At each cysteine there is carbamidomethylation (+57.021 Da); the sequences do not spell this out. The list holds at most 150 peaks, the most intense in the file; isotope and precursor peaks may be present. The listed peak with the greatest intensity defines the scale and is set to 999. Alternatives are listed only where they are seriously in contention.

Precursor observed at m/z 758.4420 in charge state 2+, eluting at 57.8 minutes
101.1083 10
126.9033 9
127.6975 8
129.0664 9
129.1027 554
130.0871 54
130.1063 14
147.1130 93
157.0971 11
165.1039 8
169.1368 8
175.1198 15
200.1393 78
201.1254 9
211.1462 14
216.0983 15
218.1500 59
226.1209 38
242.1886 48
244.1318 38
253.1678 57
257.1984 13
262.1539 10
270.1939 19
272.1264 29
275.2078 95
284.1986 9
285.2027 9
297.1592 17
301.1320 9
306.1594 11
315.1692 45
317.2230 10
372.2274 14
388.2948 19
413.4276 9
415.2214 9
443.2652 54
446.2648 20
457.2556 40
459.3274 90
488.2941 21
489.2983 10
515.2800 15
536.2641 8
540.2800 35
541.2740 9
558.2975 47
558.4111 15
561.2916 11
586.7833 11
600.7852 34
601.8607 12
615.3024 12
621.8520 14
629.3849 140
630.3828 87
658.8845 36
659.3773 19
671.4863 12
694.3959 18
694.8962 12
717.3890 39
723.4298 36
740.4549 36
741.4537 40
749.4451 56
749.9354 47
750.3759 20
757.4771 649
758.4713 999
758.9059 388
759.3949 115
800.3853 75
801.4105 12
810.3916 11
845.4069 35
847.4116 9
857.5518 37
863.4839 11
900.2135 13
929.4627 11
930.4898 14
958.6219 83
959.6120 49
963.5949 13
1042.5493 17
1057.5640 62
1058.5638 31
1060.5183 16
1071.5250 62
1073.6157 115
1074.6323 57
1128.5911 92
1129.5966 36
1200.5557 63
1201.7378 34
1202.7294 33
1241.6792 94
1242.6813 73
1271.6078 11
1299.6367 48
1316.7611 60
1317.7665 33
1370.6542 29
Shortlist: {"AKDKDTGELVALKK": 0.99}
Theoretical neutral mass: 1514.8668 Da | Mass error: +1.7 ppm | Protein match: Cyclin-dependent kinase 12 (CDK12, Q9NYV4) | Residues: 744-757 | Taxon: Homo sapiens | Stretches of unproven order: A1-K2, G7-E8
Assigned peaks: 101.1083: imm(K) | 129.1027: y1-H2O | 130.0871: y1-NH3 | 130.1063: y1-H2O 13C | 147.1130: y1 | 200.1393: b2 | 257.1984: y2-H2O | 275.2078: y2 | 284.1986: internal-LVA | 297.1592: b3-H2O | 315.1692: b3 | 372.2274: internal-KDK | 388.2948: y3 | 443.2652: b4 | 459.3274: y4 | 540.2800: b5-H2O | 541.2740: b5-NH3 | 558.2975: b5 | 558.4111: y5 | 658.8845: y12(2+) | 671.4863: y6 | 749.4451: prec-H2O(2+) | 749.9354: prec-NH3(2+) | 845.4069: b8 | 857.5518: y8 | 1057.5640: b10 | 1058.5638: b10 13C | 1073.6157: y10 | 1128.5911: b11 | 1129.5966: b11 13C | 1201.7378: y11 | 1241.6792: b12 | 1242.6813: b12 13C | 1316.7611: y12 | 1317.7665: y12 13C

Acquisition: The specimen is from Homo sapiens. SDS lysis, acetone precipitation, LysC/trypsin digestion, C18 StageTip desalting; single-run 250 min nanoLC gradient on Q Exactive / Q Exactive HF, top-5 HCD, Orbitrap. Experimental condition: material: cell line; strain: PEO1. Digestion of the proteins employed trypsin. MS2 fragmentation method: HCD.